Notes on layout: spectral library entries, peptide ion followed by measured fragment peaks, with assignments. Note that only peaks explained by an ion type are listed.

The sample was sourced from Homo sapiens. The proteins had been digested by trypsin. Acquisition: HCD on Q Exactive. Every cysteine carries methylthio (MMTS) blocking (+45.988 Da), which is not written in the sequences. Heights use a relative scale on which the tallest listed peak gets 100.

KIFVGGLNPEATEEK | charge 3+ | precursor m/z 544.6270
120.08 50 Imm-F
129.10 100 y1-H2O
130.09 20 y1-NH3
147.11 46 y1
199.11 19 internal PE-CO
214.19 11 a2
227.10 48 internal PE
228.14 9 internal LN
258.14 36 y2-H2O
276.16 17 y2
298.14 11 internal PEA
387.19 21 y3-H2O
402.19 43 y7 2+
506.25 39 y4
577.28 62 y5
602.37 68 b6
687.46 38 a7
706.33 55 y6
715.45 39 b7
803.38 88 y7
Estimated probability: 99%

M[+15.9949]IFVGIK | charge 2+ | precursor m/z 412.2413
72.08 35 Imm-V
84.08 53 Imm-K-NH3
86.10 66 Imm-L/I
120.08 57 Imm-F
129.10 63 y1-H2O
130.09 63 y1-NH3
147.11 100 y1
219.15 21 internal FV-CO
233.13 91 a2
247.14 17 internal FV
261.13 14 b2
304.17 44 internal FVG
317.22 54 y3
380.24 20 p-CH4SO 2+
416.29 32 y4
500.28 18 b5-CH4SO
563.35 37 y5
Estimated probability: 99%